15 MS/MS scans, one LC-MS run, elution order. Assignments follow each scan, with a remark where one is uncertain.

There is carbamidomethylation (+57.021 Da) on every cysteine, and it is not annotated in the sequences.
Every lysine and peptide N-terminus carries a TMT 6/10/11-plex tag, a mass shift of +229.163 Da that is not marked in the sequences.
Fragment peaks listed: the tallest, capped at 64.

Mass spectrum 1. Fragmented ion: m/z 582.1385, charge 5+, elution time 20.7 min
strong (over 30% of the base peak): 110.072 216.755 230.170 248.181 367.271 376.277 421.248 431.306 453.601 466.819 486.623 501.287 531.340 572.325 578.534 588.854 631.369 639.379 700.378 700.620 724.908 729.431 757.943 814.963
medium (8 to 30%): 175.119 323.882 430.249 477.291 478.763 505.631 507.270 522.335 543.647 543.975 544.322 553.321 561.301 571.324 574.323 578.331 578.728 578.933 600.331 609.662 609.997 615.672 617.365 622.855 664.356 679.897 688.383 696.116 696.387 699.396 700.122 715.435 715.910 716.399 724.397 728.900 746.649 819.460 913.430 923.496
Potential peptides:
1. RKPEYEPVGNTDEAQKK as its M+1 isotope (98%)
Matched intensity: 55% | Measured neutral mass: 2905.656 Da (M+1 peak)
Marked peaks:
376.277: y1
367.271: y2^2+
431.306: y3^2+
466.819: y4^2+
531.340: y5^2+
588.854: y6^2+
639.379: y7^2+
724.908: y9^2+
323.882: b4^3+
631.369: b6^2+
421.248: b6^3+
679.897: b7^2+
453.601: b7^3+
729.431: b8^2+
486.623: b8^3+
757.943: b9^2+
505.631: b9^3+
814.963: b10^2+
543.647: b10^3+
615.672: b12^3+
522.335: y5-H2O^2+
715.910: y9-H2O^2+
716.399: y9-NH3^2+
622.855: b6-NH3^2+
578.331: prec-H2O^5+
578.534: prec-NH3^5+
230.170: cleaved tag

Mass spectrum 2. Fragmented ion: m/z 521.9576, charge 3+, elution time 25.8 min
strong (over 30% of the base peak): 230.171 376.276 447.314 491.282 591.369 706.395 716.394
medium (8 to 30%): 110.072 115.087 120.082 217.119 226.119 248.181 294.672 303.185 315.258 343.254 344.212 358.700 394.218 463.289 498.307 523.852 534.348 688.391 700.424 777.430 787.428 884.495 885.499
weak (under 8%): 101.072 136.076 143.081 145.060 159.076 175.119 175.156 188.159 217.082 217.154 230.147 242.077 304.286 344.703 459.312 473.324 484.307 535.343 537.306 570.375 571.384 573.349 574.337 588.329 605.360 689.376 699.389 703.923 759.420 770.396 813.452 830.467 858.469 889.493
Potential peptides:
1. NFPQAAN[+0.9840]GSAK (99%)
Matched intensity: 65% | Organism: Rattus norvegicus | Measured neutral mass: 1562.851 Da
Marked peaks:
376.276: y1
447.314: y2
534.348: y3
591.369: y4
706.395: y5
777.430: y6
344.212: b1
491.282: b2
588.329: b3
716.394: b4
787.428: b5
858.469: b6
574.337: y4-NH3
688.391: y5-H2O
689.376: y5-NH3
759.420: y6-H2O
830.467: y7-H2O
770.396: b5-NH3
463.289: a2
115.087: int(AA-CO)
143.081: int(AA)
145.060: int(GS)
159.076: int(SA)
226.119: int(PQ)
101.072: Q immonium
120.082: F immonium
230.171: cleaved tag

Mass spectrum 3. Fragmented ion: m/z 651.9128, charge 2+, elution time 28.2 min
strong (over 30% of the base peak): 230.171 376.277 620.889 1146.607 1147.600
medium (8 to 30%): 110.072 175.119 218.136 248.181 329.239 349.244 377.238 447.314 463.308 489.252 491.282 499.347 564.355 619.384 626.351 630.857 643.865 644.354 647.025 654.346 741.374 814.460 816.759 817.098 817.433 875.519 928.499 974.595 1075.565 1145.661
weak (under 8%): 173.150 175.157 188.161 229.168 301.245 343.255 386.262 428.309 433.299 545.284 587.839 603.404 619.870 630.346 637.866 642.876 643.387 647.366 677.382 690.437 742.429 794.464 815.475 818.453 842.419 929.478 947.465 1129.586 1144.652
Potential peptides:
1. VVGQSGLGK (80%)
Measured neutral mass: 1301.811 Da
Marked peaks:
376.277: y1
433.299: y2
603.404: y4
690.437: y5
875.519: y7
974.595: y8
329.239: b1
428.309: b2
301.245: a1
230.171: cleaved tag

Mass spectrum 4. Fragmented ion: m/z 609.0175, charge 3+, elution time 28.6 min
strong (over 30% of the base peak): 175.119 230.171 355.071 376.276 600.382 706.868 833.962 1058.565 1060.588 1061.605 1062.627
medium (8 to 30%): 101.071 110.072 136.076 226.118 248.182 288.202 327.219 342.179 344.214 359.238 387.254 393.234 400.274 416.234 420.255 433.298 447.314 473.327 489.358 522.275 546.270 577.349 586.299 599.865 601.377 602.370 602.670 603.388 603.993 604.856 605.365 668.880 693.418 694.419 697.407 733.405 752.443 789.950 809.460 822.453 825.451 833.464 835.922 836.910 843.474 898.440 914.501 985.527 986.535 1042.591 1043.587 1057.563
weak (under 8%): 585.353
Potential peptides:
1. AVPRGEAAGAVQELAR as its M+1 isotope (99%)
Matched intensity: 31% | Organism: Rattus norvegicus | Measured neutral mass: 1824.031 Da (M+1 peak)
Marked peaks:
175.119: y1
359.238: y3
843.474: y8
914.501: y9
985.527: y10
586.299: y12^2+
400.274: b2
327.219: b4^2+
420.255: b6^2+
604.856: b11^2+
668.880: b12^2+
733.405: b13^2+
789.950: b14^2+
825.451: b15^2+
697.407: y6-H2O
693.418: b5-NH3
822.453: b6-NH3
602.670: prec-H2O^3+
101.071: Q immonium
230.171: cleaved tag
694.419: b5-NH3 isotope
986.535: y10 isotope

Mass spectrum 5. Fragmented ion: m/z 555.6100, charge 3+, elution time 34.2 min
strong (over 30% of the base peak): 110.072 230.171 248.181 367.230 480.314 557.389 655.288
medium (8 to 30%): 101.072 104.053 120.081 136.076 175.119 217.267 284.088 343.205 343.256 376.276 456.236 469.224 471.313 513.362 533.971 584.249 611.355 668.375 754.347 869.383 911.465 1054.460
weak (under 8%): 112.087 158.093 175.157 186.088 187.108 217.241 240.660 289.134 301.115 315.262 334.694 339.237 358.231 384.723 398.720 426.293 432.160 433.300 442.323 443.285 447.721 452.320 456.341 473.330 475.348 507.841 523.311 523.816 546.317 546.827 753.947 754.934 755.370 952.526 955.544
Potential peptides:
1. HIMGQN[+0.9840]VADYMR (99%)
Matched intensity: 57% | Measured neutral mass: 1663.808 Da
Marked peaks:
175.119: y1
469.224: y3
584.249: y4
655.288: y5
869.383: y7
1054.460: y9
367.230: b1
480.314: b2
240.660: b2^2+
611.355: b3
668.375: b4
334.694: b4^2+
398.720: b5^2+
911.465: b6
456.236: b6^2+
158.093: y1-NH3
289.134: y2-NH3
447.721: b6-NH3^2+
339.237: a1
452.320: a2
186.088: int(GQ)
301.115: int(GQN[+0.9840])
101.072: Q immonium
104.053: M immonium
110.072: H immonium
112.087: R-NH3 immonium
136.076: Y immonium
230.171: cleaved tag

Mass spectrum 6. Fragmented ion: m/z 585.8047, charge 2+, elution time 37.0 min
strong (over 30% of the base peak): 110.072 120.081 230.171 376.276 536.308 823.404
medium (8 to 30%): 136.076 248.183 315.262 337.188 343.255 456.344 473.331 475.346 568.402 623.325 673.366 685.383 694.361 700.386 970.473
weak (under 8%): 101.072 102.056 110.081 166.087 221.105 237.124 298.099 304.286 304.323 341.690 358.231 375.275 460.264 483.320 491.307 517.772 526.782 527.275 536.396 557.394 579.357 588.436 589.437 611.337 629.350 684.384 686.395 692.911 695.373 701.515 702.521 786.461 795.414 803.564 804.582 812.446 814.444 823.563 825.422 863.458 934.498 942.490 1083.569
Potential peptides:
1. QPSSAYAAF (65%)
Measured neutral mass: 1169.595 Da
Marked peaks:
166.087: y1
237.124: y2
358.231: b1
629.350: b4
700.386: b5
863.458: b6
934.498: b7
611.337: b4-H2O
101.072: Q immonium
120.081: F immonium
136.076: Y immonium
230.171: cleaved tag

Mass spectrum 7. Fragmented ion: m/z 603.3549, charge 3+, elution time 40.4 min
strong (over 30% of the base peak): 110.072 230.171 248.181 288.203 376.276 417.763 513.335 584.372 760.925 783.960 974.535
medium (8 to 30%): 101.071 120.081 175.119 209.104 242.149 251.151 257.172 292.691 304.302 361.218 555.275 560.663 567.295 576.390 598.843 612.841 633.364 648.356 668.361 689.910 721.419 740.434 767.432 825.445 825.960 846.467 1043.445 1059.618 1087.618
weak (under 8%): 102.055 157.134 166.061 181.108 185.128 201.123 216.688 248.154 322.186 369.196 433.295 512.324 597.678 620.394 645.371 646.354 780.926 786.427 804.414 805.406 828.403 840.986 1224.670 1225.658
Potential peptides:
1. GALSTLSDLHAHK (50%)
Measured neutral mass: 1807.043 Da
Marked peaks:
376.276: y1
513.335: y2
257.172: y2^2+
584.372: y3
292.691: y3^2+
721.419: y4
361.218: y4^2+
417.763: y5^2+
974.535: b8
1087.618: b9
1224.670: b10
612.841: b10^2+
648.356: b11^2+
1059.618: a9
597.678: prec-NH3^3+
157.134: int(AL-CO)
181.108: int(HA-CO)
185.128: int(AL)
201.123: int(LS)
209.104: int(HA)
251.151: int(LH)
322.186: int(LHA)
110.072: H immonium
230.171: cleaved tag

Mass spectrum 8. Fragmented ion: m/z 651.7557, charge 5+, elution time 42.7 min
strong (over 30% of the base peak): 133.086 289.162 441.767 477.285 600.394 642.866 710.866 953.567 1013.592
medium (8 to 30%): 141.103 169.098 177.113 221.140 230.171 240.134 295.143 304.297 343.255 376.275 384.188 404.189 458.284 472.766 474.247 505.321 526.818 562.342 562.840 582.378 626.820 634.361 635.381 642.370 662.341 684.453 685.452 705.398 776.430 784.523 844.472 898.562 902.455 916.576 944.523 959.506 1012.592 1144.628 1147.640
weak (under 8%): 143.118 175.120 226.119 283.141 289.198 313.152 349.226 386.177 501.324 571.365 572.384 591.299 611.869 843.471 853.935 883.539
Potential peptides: unidentified
Measured neutral mass: 3253.742 Da

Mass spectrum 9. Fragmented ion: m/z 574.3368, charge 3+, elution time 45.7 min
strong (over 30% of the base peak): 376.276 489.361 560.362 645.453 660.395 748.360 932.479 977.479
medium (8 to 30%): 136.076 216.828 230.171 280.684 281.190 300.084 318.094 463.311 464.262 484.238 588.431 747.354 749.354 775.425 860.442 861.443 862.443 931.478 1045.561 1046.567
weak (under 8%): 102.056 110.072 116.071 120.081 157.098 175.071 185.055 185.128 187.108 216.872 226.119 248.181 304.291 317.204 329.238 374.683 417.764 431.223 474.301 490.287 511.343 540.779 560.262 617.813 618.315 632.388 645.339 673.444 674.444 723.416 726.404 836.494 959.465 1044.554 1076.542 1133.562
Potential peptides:
1. SFPVN[+0.9840]SDVGVLK (99%)
Matched intensity: 42% | Organism: Rattus norvegicus | Measured neutral mass: 1719.989 Da
Marked peaks:
376.276: y1
489.361: y2
588.431: y3
645.453: y4
317.204: b1
464.262: b2
660.395: b4
775.425: b5
862.443: b6
977.479: b7
1076.542: b8
1133.562: b9
959.465: b7-H2O
300.084: int(N[+0.9840]SD-H2O)
318.094: int(N[+0.9840]SD)
120.081: F immonium
230.171: cleaved tag

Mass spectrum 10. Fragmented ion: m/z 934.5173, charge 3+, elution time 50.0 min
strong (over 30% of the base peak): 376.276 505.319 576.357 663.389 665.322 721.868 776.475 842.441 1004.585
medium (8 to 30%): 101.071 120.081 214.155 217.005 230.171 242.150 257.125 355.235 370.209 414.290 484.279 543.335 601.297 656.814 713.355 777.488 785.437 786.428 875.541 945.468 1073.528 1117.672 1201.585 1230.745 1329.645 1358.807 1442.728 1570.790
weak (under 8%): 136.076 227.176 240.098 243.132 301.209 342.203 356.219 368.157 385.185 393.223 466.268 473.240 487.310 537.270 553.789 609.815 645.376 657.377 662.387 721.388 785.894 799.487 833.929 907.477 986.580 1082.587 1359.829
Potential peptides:
1. ALENQCQQQIQLIEVLSAEK as its M+1 isotope (99%)
Matched intensity: 67% | Organism: Rattus norvegicus | Measured neutral mass: 2800.530 Da (M+1 peak)
Marked peaks:
376.276: y1
505.319: y2
576.357: y3
663.389: y4
776.475: y5
875.541: y6
1004.585: y7
1117.672: y8
1230.745: y9
1358.807: y10
301.209: b1
414.290: b2
543.335: b3
657.377: b4
785.437: b5
945.468: b6
1073.528: b7
1201.585: b8
1329.645: b9
1442.728: b10
1570.790: b11
487.310: y2-H2O
645.376: y4-H2O
986.580: y7-H2O
214.155: int(QI-CO)
227.176: int(LI)
242.150: int(QI)
243.132: int(LE)
257.125: int(QQ)
342.203: int(IEV)
355.235: int(IQL)
356.219: int(LIE)
370.209: int(QQI)
385.185: int(QQQ)
484.279: int(QLIE)
101.071: Q immonium
230.171: cleaved tag

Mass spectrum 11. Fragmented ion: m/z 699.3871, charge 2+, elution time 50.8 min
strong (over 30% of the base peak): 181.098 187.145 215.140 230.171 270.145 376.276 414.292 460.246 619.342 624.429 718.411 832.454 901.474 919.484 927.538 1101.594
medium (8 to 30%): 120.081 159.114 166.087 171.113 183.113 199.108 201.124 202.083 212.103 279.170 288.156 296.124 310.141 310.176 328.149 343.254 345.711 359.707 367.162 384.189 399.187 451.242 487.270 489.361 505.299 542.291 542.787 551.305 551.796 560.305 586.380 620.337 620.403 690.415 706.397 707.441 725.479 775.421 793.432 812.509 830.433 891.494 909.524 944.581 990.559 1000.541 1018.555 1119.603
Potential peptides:
1. FQNVNSVTLF (99%)
Matched intensity: 41% | Organism: Rattus norvegicus | Measured neutral mass: 1396.760 Da
Marked peaks:
166.087: y1
279.170: y2
505.299: b2
619.342: b3
718.411: b4
832.454: b5
919.484: b6
1018.555: b7
1119.603: b8
901.474: b6-H2O
1000.541: b7-H2O
1101.594: b8-H2O
690.415: a4
891.494: a6
990.559: a7
270.145: int(SVT-H2O)
288.156: int(SVT)
120.081: F immonium
230.171: cleaved tag

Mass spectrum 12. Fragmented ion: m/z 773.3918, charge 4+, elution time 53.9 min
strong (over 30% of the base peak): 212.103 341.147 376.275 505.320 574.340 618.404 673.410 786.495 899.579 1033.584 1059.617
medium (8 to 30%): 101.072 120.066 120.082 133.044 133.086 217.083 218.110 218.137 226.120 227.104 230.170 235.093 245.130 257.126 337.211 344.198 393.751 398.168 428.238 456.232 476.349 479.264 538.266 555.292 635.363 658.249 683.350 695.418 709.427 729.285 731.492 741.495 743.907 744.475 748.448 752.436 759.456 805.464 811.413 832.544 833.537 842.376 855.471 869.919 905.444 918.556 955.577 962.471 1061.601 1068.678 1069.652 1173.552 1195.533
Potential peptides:
1. GTSVVLICPQDGM[+15.9949]EAIPNPFVQQQDT as its M+1 isotope (70%)
2. GTSVVLICP[+15.9949]QDGMEAIPNPFVQQQDT as its M+1 isotope (15%)
The fragments leave the site open.
Organism: Rattus norvegicus | Measured neutral mass: 3089.538 Da (M+1 peak)
Marked peaks (top candidate):
120.066: y1
235.093: y2
962.471: y8
1173.552: y10
574.340: b4
673.410: b5
786.495: b6
899.579: b7
1059.617: b8
217.083: y2-H2O
341.147: int(PQD)
344.198: int(PFV)
398.168: int(PQDG)
555.292: int(PNPFV)
683.350: int(PNPFVQ)
101.072: Q immonium
120.082: F immonium
133.044: C(cam) immonium
230.170: cleaved tag

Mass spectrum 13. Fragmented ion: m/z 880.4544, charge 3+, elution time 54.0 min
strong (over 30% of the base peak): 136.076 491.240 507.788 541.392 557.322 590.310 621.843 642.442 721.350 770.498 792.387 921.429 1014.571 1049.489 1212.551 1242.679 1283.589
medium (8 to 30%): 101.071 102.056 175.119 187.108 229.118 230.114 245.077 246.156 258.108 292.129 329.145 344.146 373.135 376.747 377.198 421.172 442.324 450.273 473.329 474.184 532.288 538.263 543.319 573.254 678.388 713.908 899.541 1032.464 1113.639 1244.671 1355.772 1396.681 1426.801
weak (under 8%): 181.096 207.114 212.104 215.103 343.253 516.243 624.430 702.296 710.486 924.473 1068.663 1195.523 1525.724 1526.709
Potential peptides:
1. LVVTQEDVELAYQEAMVNMAR as its M+1 isotope (99%)
Matched intensity: 80% | Organism: Rattus norvegicus | Measured neutral mass: 2638.341 Da (M+1 peak)
Marked peaks:
175.119: y1
246.156: y2
377.198: y3
491.240: y4
590.310: y5
721.350: y6
792.387: y7
921.429: y8
1049.489: y9
1212.551: y10
1283.589: y11
1396.681: y12
1525.724: y13
343.253: b1
442.324: b2
541.392: b3
642.442: b4
770.498: b5
899.541: b6
1014.571: b7
1113.639: b8
1242.679: b9
1355.772: b10
1426.801: b11
1032.464: y9-NH3
516.243: y9-H2O^2+
1195.523: y10-NH3
624.430: b4-H2O
187.108: int(DV-CO)
212.104: int(TQ-H2O)
215.103: int(DV)
229.118: int(VE)
230.114: int(TQ)
245.077: int(ED)
258.108: int(QE)
292.129: int(YQ)
329.145: int(QEA)
344.146: int(EDV)
373.135: int(QED)
421.172: int(YQE)
474.184: int(TQED)
101.071: Q immonium
102.056: E immonium
136.076: Y immonium

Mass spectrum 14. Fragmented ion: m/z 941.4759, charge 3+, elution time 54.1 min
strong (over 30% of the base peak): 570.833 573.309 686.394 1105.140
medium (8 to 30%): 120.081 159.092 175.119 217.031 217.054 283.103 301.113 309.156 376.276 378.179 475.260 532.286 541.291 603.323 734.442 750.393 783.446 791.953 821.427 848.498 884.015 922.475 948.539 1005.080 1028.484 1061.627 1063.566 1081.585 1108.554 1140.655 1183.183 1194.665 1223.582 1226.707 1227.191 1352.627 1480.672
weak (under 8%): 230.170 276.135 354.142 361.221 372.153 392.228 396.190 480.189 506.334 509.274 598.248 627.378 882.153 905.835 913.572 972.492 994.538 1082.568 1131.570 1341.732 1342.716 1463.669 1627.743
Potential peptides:
1. LDDIPPNSLFQEDWTAFQNSVR as its M+1 isotope (99%)
Matched intensity: 52% | Organism: Rattus norvegicus | Measured neutral mass: 2821.406 Da (M+1 peak)
Marked peaks:
175.119: y1
361.221: y3
475.260: y4
603.323: y5
750.393: y6
821.427: y7
922.475: y8
1108.554: y9
1223.582: y10
1352.627: y11
1480.672: y12
1627.743: y13
573.309: b3
686.394: b4
783.446: b5
994.538: b7
1081.585: b8
1194.665: b9
1341.732: b10
1463.669: y12-NH3
1063.566: b8-H2O
276.135: int(FQ)
309.156: int(PPN)
396.190: int(PPNS)
509.274: int(PPNSL)
120.081: F immonium
159.092: W immonium
230.170: cleaved tag

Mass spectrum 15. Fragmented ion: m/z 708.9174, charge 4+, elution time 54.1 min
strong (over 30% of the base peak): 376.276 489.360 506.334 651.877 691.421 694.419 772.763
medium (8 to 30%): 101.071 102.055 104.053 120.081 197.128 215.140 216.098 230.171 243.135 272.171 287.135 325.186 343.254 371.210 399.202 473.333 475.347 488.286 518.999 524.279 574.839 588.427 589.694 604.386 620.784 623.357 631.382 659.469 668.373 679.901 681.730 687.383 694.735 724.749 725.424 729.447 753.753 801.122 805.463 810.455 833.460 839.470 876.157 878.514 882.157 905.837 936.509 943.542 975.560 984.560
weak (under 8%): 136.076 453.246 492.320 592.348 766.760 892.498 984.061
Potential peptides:
1. KVDFAELPVPPGFPPIPGLEPR as its M+2 isotope (75%)
Measured neutral mass: 2831.640 Da (M+2 peak)
Marked peaks:
272.171: y2
668.373: y6
878.514: y8
975.560: y9
488.286: y9^2+
687.383: y13^2+
574.839: b6^2+
631.382: b7^2+
679.901: b8^2+
729.447: b9^2+
102.055: E immonium
120.081: F immonium
230.171: cleaved tag

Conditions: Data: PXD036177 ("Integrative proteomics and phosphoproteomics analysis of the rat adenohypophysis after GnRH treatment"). Species sampled: Rattus norvegicus. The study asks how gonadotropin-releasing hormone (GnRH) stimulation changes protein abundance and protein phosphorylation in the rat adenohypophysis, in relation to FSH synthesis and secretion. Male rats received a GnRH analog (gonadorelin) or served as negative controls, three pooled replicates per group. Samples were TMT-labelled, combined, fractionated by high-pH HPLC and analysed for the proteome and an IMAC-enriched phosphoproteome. Proteolysis: trypsin. Measured on Q Exactive HF (HCD).